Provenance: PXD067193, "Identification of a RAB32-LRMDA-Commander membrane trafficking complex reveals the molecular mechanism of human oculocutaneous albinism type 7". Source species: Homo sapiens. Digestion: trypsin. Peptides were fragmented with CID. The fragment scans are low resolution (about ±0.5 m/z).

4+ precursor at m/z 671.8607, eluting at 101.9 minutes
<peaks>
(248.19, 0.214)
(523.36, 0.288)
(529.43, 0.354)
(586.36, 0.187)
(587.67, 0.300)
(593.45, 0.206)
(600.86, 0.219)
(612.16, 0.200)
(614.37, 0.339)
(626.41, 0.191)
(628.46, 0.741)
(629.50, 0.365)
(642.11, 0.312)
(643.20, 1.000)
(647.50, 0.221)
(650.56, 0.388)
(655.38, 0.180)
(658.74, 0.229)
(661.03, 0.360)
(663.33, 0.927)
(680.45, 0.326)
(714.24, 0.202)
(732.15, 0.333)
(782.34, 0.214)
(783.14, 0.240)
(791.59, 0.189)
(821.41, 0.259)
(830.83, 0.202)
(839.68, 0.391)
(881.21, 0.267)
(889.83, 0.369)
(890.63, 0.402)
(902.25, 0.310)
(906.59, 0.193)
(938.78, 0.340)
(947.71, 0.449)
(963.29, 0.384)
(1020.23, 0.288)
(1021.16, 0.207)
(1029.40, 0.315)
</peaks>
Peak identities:
* 642.11 = y5
* 732.15 = y12++
* 782.34 = y13++ +T
* 839.68 = y14++ +N
* 889.83 = y15++ +T
* 947.71 = y16++ +D
* 1029.40 = y17++ +Y
* 529.43 = b3 +(tmt)-SVI
* 628.46 = b4 +V
* 791.59 = b5 +Y
* 906.59 = b6 +D
* 612.16 = b9++ +TNT
* 523.36 = y4-H2O
* 881.21 = y15-H2O++
* 1020.23 = y17-H2O++
* 629.50 = b4 M+1
Sequence: (tmt)-SVIVYDTNTENILHTLTQHTR (probable, 90%)
Chemical formula: C114[13C]4H191N32[15N]O38; Error: +0.2 ppm; Backbone bonds with an ion: 8 of 20; Protein: WD repeat, SAM and U-box domain-containing protein 1 (WDSUB1, Q8N9V3); Residues: 262-282; Organism: Homo sapiens; Neutral mass: 2683.414 Da; Order not shown by the fragments: S1-I3, E10-L16, T17-R21